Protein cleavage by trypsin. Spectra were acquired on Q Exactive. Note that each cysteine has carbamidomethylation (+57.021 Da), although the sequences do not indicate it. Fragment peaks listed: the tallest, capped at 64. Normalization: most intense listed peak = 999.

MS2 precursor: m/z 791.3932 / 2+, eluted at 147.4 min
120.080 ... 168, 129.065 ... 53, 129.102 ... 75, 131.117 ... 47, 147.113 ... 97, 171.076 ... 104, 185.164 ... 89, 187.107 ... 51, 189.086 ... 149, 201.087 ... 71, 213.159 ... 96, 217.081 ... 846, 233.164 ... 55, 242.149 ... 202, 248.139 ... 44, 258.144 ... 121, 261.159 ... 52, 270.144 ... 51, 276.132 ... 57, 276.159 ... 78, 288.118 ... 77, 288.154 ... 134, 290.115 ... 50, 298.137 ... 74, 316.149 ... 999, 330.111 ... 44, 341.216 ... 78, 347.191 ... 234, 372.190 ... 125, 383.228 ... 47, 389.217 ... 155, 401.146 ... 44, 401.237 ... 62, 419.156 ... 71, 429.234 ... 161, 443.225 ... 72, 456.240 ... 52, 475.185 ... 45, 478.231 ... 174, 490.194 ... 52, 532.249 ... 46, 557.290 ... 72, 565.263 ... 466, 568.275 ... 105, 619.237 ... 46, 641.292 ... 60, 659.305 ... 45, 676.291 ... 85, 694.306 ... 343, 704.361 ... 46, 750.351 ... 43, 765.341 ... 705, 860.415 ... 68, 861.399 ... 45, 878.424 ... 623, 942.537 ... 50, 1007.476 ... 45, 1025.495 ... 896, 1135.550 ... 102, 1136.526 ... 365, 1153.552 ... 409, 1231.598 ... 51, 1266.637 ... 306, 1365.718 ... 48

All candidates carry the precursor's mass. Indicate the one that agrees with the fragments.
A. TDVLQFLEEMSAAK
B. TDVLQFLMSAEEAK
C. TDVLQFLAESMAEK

Best fit: C

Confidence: firm
Peak identities:
ion	m/z
imm(F)	120.080
y1-H2O	129.102
y1	147.113
VL-CO internal	185.164
a2	189.086
AE internal	201.087
VL internal	213.159
b2	217.081
FL-CO internal	233.164
LQ internal	242.149
QF-CO internal	248.139
y2-H2O	258.144
FL internal	261.159
QF internal	276.132
AES internal	288.118
a3	288.154
SMA internal	290.115
b3-H2O	298.137
b3	316.149
VLQ internal	341.216
y3	347.191
LQF internal	389.217
a4	401.237
AESM internal	419.156
b4	429.234
y4	478.231
b5	557.290
y5	565.263
y10-H2O 2+	568.275
y6-H2O	676.291
y6	694.306
b6	704.361
y7	765.341
y8-H2O	860.415
y8-NH3	861.399
y8	878.424
y9-H2O	1007.476
y9	1025.495
y10-H2O	1135.550
y10-NH3	1136.526
y10	1153.552
y11	1266.637